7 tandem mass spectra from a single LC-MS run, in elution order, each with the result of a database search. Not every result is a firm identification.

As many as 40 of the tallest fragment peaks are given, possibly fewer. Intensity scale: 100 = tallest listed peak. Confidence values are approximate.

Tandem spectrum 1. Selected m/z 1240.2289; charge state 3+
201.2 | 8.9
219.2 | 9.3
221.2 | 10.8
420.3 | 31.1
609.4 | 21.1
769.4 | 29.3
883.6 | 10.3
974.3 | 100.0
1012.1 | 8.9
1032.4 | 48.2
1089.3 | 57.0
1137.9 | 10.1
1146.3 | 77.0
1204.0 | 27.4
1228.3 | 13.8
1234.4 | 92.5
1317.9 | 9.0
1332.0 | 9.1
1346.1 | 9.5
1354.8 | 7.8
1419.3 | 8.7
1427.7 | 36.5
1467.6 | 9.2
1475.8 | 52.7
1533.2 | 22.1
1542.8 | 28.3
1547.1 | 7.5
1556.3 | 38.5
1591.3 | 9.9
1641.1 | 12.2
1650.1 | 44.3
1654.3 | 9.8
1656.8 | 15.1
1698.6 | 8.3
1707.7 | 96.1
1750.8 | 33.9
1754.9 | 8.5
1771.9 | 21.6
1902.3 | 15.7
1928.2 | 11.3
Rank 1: no peptide assigned

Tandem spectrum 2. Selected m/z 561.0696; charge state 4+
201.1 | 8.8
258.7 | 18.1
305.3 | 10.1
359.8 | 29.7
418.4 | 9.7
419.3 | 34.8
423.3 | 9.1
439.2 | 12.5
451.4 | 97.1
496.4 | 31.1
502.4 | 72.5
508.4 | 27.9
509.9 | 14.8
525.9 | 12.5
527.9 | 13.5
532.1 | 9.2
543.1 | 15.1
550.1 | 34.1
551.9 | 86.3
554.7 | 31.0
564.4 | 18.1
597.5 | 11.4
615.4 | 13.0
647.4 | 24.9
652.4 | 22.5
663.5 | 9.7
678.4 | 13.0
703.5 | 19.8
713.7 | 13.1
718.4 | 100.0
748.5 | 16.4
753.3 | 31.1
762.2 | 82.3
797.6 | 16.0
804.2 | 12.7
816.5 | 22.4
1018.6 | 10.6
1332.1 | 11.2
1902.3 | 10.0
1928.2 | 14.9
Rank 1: [+304.2054]-NPMAPPTIPDGPPTVK[+304.2054] via the M+1 peak
Match probability: 0.99
Also possible: none
Peaks accounted for:
b2(2+)	258.7
b4(2+)	359.8
b1	419.3
y5(2+)	423.3
y1	451.4
b8-18(2+)	554.7
b3	647.4
y11(2+)	713.7
b4	718.4
y4	748.5
y12(2+)	762.2
y13(2+)	797.6

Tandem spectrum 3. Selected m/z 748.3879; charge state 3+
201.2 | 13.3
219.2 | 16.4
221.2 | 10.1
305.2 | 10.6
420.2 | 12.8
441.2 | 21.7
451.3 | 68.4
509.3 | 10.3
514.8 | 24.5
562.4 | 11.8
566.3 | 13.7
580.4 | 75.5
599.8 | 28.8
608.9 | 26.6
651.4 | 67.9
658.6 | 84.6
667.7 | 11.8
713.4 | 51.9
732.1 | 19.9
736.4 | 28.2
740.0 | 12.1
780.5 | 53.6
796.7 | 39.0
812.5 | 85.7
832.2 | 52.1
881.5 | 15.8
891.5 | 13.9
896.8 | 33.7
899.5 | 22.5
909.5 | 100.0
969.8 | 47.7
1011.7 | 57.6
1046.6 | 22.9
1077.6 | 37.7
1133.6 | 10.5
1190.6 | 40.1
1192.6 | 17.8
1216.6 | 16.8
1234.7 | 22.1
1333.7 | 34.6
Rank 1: [+304.2054]-GFGFVSM[+15.9949]STVEEAEK[+304.2054] via the M+1 peak
Match probability: 0.99
Also possible: none
Peaks accounted for:
y1	451.3
b2	509.3
b7-18(2+)	514.8
y2-18	562.4
b3	566.3
y2	580.4
b9-18(2+)	608.9
y3	651.4
b10-18(2+)	658.6
b10(2+)	667.7
b4	713.4
b11(2+)	732.1
y4	780.5
b12(2+)	796.7
b5	812.5
b13(2+)	832.2
b6-18	881.5
y5-18	891.5
b14(2+)	896.8
b6	899.5
y5	909.5
b7	1046.6
b8	1133.6
b9-18	1216.6
b9	1234.7
b10	1333.7

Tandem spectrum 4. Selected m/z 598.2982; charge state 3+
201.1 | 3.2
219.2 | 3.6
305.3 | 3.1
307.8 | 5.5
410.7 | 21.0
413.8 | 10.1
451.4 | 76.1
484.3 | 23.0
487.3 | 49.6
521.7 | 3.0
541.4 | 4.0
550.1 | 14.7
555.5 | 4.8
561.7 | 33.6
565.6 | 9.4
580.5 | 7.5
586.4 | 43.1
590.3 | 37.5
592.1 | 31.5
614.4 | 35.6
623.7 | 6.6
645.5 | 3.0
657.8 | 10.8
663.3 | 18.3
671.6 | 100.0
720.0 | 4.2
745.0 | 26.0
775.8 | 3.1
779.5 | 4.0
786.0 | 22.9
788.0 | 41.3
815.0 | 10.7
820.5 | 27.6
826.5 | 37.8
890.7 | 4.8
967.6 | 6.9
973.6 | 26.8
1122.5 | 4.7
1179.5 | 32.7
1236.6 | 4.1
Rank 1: [+304.2054]-N[+0.9840]GSVYFC[+45.9877]GYK[+304.2054]
Match probability: 0.95
Also possible: none
Peaks accounted for:
y2(2+)	307.8
y4(2+)	410.7
b5(2+)	413.8
y1	451.4
y5(2+)	484.3
b6(2+)	487.3
b7(2+)	561.7
y6(2+)	565.6
b8(2+)	590.3
y2	614.4
b4-18	645.5
y3	671.6
y4	820.5
b5	826.5
y5	967.6
b6	973.6
b7	1122.5
b8	1179.5

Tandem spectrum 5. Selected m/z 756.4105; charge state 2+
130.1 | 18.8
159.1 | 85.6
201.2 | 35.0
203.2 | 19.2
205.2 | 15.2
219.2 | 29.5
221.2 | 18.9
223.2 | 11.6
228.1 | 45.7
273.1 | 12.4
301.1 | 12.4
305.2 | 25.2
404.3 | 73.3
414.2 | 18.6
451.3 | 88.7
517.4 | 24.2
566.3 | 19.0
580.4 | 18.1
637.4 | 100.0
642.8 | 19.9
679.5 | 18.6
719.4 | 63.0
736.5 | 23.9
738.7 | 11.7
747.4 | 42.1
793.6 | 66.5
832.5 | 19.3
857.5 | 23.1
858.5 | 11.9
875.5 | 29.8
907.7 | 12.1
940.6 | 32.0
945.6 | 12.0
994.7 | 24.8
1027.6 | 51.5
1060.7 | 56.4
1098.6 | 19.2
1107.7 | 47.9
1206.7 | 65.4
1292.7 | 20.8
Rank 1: LNWASFGVGEK[+304.2054]
Match probability: 0.99
Also possible: none
Peaks accounted for:
immonium W	159.1
b2	228.1
b3	414.2
y1	451.3
y2	580.4
y3	637.4
y9(2+)	642.8
b6	719.4
y4	736.5
precursor-18(2+)	747.4
y5	793.6
b8-18	857.5
b8	875.5
y6	940.6
y7	1027.6
y8	1098.6

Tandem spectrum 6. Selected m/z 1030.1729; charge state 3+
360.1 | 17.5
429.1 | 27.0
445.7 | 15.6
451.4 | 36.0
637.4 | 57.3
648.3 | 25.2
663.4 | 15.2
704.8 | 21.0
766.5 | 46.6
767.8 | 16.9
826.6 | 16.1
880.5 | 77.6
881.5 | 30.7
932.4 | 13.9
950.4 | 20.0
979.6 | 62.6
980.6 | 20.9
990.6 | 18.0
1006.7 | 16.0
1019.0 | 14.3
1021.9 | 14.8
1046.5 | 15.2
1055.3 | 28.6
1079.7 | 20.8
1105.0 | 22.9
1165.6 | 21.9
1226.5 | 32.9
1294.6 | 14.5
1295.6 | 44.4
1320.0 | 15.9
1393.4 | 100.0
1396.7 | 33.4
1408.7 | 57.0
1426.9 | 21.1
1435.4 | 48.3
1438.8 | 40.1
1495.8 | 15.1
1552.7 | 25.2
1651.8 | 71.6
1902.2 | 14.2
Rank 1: [+304.2054]-GN[+0.9840]WGTETDELSGVTEEVVNEGEK[+304.2054]
Match probability: 0.90
Also possible: none
Peaks accounted for:
y1	451.4
y3	637.4
b9(2+)	648.3
b3	663.4
b10(2+)	704.8
y4	766.5
b13(2+)	826.6
y5	880.5
y5+i	881.5
b6-18 or b15-18(2+)	932.4
b6	950.4
y6	979.6
y6+i	980.6
b17-18(2+)	1046.5
b17(2+)	1055.3
b18(2+)	1105.0
b20(2+)	1226.5
b9	1295.6
b22(2+)	1320.0
b10	1408.7
b11	1495.8
b12	1552.7
b13	1651.8

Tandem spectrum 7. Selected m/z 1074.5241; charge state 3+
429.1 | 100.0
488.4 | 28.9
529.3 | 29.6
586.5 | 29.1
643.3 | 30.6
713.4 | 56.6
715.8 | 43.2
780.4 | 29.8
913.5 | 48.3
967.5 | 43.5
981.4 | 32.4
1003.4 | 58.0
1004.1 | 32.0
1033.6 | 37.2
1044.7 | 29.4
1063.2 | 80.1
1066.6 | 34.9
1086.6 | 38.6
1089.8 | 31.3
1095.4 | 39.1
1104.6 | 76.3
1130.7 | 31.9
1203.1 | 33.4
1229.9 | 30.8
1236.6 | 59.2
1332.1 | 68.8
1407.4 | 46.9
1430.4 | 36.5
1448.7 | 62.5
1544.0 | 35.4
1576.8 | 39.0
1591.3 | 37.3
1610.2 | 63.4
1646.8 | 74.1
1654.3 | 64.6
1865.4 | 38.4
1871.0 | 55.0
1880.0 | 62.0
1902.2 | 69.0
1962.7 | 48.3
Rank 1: [+304.2054]-GFGFVTMSSQTELEDAIAATDGQTLDGR
Match probability: 0.90
Also possible: none
Peaks accounted for:
b4	713.4
b6	913.5
b15(2+)	967.5
b16(2+)	1003.4
y10	1033.6
b7	1044.7
y21(2+)	1089.8
b18(2+)	1095.4
y11	1104.6
b19(2+)	1130.7
b12	1576.8

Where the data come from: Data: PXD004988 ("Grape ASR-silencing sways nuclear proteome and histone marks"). Origin (species): Vitis vinifera. Proteolysis was carried out with trypsin. The data come from LTQ Orbitrap Velos. The fragment scans are low resolution (about ±0.5 m/z).